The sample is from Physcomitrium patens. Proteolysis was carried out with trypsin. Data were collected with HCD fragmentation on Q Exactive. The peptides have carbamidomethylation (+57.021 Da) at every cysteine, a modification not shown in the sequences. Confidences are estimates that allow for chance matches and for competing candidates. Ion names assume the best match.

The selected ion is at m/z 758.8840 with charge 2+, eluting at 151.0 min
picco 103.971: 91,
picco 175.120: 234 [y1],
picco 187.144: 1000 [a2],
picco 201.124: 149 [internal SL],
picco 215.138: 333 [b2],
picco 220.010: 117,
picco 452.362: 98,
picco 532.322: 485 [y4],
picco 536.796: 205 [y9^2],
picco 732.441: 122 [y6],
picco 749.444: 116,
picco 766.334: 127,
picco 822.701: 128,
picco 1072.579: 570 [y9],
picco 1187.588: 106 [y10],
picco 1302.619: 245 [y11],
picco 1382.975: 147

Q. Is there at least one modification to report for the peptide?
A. No, none.

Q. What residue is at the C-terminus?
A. Arginine [R].

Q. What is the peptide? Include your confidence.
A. TLDDPDQSLPFIR
ID confidence: 99%

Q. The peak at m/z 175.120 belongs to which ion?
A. m/z 175.120 = y1; the last residue (R), charge 1+.